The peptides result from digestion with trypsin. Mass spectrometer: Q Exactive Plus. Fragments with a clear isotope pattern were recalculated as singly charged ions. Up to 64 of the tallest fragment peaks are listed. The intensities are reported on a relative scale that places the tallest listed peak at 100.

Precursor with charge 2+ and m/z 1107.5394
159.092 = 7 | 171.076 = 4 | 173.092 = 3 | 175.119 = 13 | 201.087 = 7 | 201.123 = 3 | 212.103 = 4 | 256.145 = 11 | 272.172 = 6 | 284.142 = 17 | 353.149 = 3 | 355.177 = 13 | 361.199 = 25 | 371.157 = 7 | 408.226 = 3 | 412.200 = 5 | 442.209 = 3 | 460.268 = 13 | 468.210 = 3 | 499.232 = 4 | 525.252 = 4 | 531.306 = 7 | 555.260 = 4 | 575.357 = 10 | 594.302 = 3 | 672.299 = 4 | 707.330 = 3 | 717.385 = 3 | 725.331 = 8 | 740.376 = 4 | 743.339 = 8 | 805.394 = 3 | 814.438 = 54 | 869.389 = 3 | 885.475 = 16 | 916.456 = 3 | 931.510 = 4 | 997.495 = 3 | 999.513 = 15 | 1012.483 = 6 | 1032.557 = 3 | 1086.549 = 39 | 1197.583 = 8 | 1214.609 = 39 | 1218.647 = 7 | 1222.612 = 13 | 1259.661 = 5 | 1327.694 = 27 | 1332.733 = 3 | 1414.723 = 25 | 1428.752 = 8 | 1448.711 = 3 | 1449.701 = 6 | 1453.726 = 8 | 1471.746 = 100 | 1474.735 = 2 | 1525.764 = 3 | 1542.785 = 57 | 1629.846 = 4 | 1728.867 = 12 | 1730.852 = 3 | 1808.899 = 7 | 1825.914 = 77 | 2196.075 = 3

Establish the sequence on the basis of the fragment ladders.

A neutral mass of 2213.064 Da follows from the precursor at m/z 1107.5394 with charge 2+.

y-ion ladder, read starting at the C-terminus, from H2O plus a proton (19.018):
y1 175.119: +156.101 = R
y2 361.199: +186.080 = W
y3 460.268: +99.069 = V
y4 531.306: +71.038 = A
y5 717.385: +186.079 = W
y6 814.438: +97.053 = P
y7 885.475: +71.037 = A
y8 999.513: +114.038 = N
y9 1086.549: +87.036 = S
y10 1214.609: +128.060 = Q
y11 1327.694: +113.085 = L/I
y12 1414.723: +87.029 = S
y13 1471.746: +57.023 = G
y14 1542.785: +71.039 = A
y15 1728.867: +186.082 = W
y16 1825.914: +97.047 = P
Gap between the last y ion and the whole peptide (MH+): 388.16 = residues left unassigned

b fragments, read from the N-terminus, starting with one proton (1.007):
b2 201.087: +200.080 = possibly A + E (order not shown)
b? 672.299: +471.212 = residues left unassigned
b? 743.339: +71.040 = A

Joining the ladders at b 201.087 and y 1825.914: 188.08 = possibly G + M, or S + T (order not shown)

Putting the steps together: <gap 200.080><gap 188.08>PWAGSLQSNAPWAVWR. This is not a full sequence. Any L could be I.

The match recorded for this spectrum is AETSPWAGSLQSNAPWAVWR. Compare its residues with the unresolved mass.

Gap 200.080 -> AE (200.080)
Gap 188.08 -> TS (188.080)
Whole peptide: calculated 2213.065 Da, measured 2213.064.

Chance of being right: 99%
Fragment matches:
Imm-W 159.092
a2 173.092
y1 175.119
b2 201.087
internal SL 201.123
internal PW-CO 256.145
internal PW 284.142
internal PWA 355.177
y2 361.199
b4-H2O 371.157
internal PWAG 412.200
internal SPWA 442.209
y3 460.268
b5-H2O 468.210
internal PWAGS 499.232
y4 531.306
b6 672.299
y5 717.385
b7-H2O 725.331
b7 743.339
y6 814.438
y7 885.475
y8 999.513
y9 1086.549
y10-NH3 1197.583
y10 1214.609
y11 1327.694
y12 1414.723
y13-H2O 1453.726
y13 1471.746
y14-NH3 1525.764
y14 1542.785
y15 1728.867
y16-NH3 1808.899
y16 1825.914